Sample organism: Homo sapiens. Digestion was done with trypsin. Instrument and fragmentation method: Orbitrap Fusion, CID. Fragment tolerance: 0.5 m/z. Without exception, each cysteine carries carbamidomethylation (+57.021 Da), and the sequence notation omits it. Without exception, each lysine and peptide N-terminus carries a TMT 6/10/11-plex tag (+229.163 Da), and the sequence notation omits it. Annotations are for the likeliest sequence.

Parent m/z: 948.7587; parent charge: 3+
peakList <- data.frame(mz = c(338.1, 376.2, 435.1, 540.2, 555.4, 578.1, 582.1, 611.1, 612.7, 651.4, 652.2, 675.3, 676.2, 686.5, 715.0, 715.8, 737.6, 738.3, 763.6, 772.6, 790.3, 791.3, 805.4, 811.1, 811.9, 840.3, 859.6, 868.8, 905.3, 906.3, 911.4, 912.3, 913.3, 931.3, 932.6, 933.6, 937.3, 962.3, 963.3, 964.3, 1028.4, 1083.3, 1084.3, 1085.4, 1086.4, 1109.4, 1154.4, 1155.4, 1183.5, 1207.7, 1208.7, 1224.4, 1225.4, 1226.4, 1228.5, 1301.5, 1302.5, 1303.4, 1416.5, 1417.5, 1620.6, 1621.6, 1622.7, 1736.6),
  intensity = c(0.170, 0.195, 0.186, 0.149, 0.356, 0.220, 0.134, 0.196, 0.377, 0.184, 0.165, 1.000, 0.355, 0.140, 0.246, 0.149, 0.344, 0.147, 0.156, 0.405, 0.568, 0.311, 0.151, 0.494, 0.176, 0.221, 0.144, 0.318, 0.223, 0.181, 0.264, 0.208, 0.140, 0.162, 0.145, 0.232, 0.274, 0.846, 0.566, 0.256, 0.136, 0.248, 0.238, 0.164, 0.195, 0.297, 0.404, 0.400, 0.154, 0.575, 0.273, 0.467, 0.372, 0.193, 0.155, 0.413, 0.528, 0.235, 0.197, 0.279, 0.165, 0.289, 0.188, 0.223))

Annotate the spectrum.
y1 376.2, y3 578.1, y4 675.3, y4(2+) 338.1, y5 790.3, y6 905.3, y7 962.3, y8 1109.4, y8(2+) 555.4, y9 1224.4, y9(2+) 612.7, y10(2+) 686.5, y11(2+) 715.0, y12(2+) 772.6, b2 540.2, b3 611.1, b6 840.3, b7 911.4, b9 1083.3, b10 1154.4, b11 1301.5, b11(2+) 651.4, b12 1416.5, b13(2+) 737.6, b14 1620.6, b14(2+) 811.1, b15(2+) 868.8, b18(2+) 1028.4, y4+i 676.2, y5+i 791.3, y7+i 963.3, y9+i 1225.4

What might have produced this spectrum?
YFAGGDAGDAFDGFDFGDDPSDK 99%